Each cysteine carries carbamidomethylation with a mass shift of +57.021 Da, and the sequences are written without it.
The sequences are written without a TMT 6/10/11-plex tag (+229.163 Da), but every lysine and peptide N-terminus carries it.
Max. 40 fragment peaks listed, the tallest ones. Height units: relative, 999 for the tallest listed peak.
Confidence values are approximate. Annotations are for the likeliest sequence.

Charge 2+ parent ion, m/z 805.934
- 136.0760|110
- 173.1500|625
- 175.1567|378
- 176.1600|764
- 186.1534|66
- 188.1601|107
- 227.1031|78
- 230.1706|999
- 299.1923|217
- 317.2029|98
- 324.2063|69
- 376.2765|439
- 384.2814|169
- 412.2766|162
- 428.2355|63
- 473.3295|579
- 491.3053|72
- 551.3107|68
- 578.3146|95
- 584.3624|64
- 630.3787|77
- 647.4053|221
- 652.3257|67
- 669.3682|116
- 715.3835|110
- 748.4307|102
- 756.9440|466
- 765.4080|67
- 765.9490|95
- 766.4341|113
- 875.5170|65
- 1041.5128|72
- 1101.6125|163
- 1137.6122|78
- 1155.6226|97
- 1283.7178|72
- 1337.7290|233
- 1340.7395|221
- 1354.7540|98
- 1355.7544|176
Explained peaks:
  376.28 y1
  491.31 y2
  647.41 y3
  875.52 y5
  1101.61 y7
  551.31 y7^2
  630.38 y3-NH3
  412.28 b2-H3PO4
  1137.61 b8-H3PO4
  756.94 p-H3PO4^2
  230.17 tag ion
Likeliest peptide: S[Phospho]LPELDRDK (99%)
PTMs: phosphorylation on S1
Molecular formula: C61[13C]8H118N15[15N]2O24P
Theoretical neutral mass: 1609.8482 Da
Backbone bonds with an ion: 5 of 8
Order not fixed by the main ion series: S1-L2, P3-E4, L5-D6

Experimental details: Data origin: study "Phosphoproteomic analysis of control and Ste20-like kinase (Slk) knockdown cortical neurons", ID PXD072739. Derived from Mus musculus. Experimental condition: material: cultured cortical neurons; time: 14-15 days in vitro; medium: Basal Medium Eagle with B-27, FBS, glucose, L-glutamine; extract: phosphopeptide enrichment; mixed conditions: control vector (channels 126-128C) and Slk knockdown shRNA (channels 129N-131). The sample was digested using trypsin. Measured on Q Exactive (HCD).